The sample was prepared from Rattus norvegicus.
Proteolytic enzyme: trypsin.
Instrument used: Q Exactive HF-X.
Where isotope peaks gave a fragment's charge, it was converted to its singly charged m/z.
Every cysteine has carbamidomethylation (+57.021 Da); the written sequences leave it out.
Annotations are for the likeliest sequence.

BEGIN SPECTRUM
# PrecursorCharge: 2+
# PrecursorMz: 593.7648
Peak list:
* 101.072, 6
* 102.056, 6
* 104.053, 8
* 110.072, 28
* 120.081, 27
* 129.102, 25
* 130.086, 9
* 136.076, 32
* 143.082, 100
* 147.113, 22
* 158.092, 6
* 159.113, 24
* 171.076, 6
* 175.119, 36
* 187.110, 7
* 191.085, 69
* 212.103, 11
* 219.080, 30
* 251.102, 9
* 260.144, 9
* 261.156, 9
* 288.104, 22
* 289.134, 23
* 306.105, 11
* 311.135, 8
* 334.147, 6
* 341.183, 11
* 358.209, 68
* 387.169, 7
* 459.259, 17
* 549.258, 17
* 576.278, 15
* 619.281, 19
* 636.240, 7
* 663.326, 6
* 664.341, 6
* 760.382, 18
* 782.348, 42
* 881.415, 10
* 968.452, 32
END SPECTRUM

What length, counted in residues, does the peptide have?
Number of residues: 10.

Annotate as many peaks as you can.
y1 +K: 147.11
y2 +N: 261.16
y3 +P: 358.21
y4 +T: 459.26
y5 +C: 619.28
y6 +Y: 782.35
y7 +V: 881.42
y8 +S: 968.45
b2 +SM: 219.08
y1-H2O: 129.10
y1-NH3: 130.09
y3-NH3: 341.18
b3-H2O: 288.10
b4-H2O: 387.17
a2: 191.09
internal PN: 212.10
immonium M: 104.05
immonium Y: 136.08

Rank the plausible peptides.
SMSVYCTPNK, 99%